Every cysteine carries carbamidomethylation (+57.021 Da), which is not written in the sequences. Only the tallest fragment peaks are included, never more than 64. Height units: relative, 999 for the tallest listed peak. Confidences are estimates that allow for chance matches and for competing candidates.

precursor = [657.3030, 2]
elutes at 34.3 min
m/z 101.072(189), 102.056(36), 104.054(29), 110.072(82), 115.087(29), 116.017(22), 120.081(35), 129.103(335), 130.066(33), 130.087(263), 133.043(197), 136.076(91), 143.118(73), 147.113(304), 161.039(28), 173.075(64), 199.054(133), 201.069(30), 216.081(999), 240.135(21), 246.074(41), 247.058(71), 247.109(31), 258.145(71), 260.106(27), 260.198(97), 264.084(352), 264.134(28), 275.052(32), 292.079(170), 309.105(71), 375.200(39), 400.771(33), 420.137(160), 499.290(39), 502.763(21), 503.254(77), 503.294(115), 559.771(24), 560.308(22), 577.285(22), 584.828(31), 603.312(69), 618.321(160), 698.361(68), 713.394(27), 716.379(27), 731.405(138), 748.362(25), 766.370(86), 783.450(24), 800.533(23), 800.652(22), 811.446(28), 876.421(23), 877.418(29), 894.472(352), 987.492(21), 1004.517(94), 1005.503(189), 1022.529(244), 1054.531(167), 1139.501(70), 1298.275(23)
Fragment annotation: 264.08: a2, 894.47: y7, 129.10: y1-H2O, 147.11: y1, 130.09: y1-NH3, 1022.53: y8, 133.04: a1, 1005.50: y8-NH3, 101.07: Imm-Q, 292.08: b2, 420.14: b3, 618.32: y5, 731.41: y6, 503.29: y4, 1004.52: y8-H2O, 136.08: Imm-Y, 503.25: y8-NH3^2, 258.15: y2-H2O, 102.06: Imm-E, 104.05: Imm-M, 713.39: y6-H2O, 260.11: MQ internal, 577.29: y9^2, 502.76: y8-H2O^2
Matches: {"CMQYLDRAEK": "99%"}
Modified residues: only the fixed ones
Calculated monoisotopic mass: 1312.5904 Da
Mass error: +0.8 ppm
Share of listed intensity explained: 57%
Cleavages seen: 7 of 9

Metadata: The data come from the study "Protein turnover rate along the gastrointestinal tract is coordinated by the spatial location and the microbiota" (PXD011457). The sample was sourced from Mus musculus. Sample conditions: fraction: SAX fraction pH 11. The proteins underwent trypsin digestion. The spectra were recorded with HCD fragmentation.